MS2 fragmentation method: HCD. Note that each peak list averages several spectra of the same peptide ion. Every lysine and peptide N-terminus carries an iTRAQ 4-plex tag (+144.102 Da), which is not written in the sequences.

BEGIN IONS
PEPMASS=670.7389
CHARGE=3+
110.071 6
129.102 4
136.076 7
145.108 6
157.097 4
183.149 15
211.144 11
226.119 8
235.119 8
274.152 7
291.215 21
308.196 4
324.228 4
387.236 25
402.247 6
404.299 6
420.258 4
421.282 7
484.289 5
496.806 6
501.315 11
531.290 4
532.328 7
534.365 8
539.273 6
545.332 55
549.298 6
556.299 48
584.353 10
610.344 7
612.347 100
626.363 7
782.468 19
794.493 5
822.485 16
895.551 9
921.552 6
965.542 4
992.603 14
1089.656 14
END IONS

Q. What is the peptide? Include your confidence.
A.
* ELPQPLVPPLLLPHFR | high

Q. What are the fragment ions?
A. immonium H (110.071); cleaved tag (145.108); internal LP-CO (183.149); internal LP (211.144); internal PQ (226.119); internal PH (235.119); b1 (274.152); internal PPL (308.196); internal PLL (324.228); b2 (387.236); internal PPLL (421.282); b3 (484.289); y8²⁺ (496.806); internal PPLLL (534.365); y4-NH3 (539.273); y9²⁺ (545.332); y4 (556.299); a4 (584.353); b4 (612.347); y6 (782.468); a6 (794.493); b6 (822.485); y7 (895.551); b7 (921.552); y8 (992.603); y9 (1089.656)

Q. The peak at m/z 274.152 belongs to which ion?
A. That peak, m/z 274.152, is b1: the first residue (E), charge 1+.

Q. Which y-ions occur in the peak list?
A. y4, y6, y7, y8 and y9.

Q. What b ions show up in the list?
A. b1, b2, b3, b4, b6 and b7.